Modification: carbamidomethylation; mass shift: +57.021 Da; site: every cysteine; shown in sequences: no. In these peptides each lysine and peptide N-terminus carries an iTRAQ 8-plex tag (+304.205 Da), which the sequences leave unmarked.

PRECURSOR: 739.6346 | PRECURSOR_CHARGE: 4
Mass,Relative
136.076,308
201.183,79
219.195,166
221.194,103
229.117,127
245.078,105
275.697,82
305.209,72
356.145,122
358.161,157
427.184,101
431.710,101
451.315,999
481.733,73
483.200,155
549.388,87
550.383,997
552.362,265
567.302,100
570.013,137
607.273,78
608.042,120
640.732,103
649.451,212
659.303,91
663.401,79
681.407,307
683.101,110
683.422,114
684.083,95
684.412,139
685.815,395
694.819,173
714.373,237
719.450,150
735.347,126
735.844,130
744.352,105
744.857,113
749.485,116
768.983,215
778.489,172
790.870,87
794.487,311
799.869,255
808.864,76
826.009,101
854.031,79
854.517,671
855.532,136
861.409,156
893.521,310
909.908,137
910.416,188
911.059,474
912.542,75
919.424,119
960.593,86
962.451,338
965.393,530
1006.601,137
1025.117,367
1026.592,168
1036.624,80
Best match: DFFM[Oxidation]TPEEAVEYGIIDEVVK
Chance of being right: 99%
PTMs: oxidation on M4; Elemental formula: C121[13C]14H207N27[15N]2O42S; Theoretical neutral mass: 2954.5085 Da; Precursor error: +0.3 ppm; Matched intensity: 35%; Source protein: ATP-dependent Clp protease proteolytic subunit (PTTT1_LOCUS34714, A0A8J9X4G3); Species: Phaeodactylum tricornutum; Observed mass: 2954.509 Da
Peak assignments:
imm(Y) 136.076
y2^2 275.697
tag ion 305.209
int PEE 356.145
int IDE 358.161
y1 451.315
y2 550.383
b2 567.302
y3 649.451
b3 714.373
y4 778.489
b4 861.409
y5 893.521
b5 962.451
y6 1006.601

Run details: Taxon: Phaeodactylum tricornutum. Protein digestion was performed with trypsin. The spectra were recorded on LTQ Orbitrap Velos.